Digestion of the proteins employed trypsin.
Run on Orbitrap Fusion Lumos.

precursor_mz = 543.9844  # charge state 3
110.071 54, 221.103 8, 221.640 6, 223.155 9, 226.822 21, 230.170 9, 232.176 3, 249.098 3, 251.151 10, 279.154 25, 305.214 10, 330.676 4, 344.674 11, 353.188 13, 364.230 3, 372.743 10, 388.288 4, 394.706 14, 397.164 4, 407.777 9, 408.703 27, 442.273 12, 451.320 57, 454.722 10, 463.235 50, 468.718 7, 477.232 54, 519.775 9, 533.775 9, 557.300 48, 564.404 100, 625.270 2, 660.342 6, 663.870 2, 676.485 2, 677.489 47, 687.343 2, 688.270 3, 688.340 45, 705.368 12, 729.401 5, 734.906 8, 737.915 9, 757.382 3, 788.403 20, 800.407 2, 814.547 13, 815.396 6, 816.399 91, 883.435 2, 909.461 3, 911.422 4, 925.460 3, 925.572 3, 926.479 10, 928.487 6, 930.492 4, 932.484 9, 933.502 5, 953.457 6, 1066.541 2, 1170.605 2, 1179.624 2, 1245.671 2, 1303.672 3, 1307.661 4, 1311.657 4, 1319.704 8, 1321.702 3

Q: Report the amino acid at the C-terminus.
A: Lysine, symbol K.

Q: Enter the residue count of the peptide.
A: Peptide length = 8 residues.

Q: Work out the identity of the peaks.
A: immonium H at 110.071, b(1)^2 at 221.640, int(HL-CO) at 223.155, int(HL) at 251.151, b(2)^2 at 279.154, cleaved tag at 305.214, b(3)^2 at 344.674, int(MQH) at 397.164, y(4)^2 at 407.777, b(4)^2 at 408.703, b(1) at 442.273, y(1) at 451.320, b(5)-NH3^2 at 468.718, b(5)^2 at 477.232, b(6)^2 at 533.775, b(2) at 557.300, y(2) at 564.404, a(3) at 660.342, y(3) at 677.489, b(3) at 688.340, a(4) at 788.403, y(4) at 814.547, b(4) at 816.399, a(5) at 925.460, y(5)-NH3 at 925.572, b(5) at 953.457, b(6) at 1066.541, b(7) at 1179.624

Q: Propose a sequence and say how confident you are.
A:
  [TMTpro]-HDMQHLLK[TMTpro] | 99%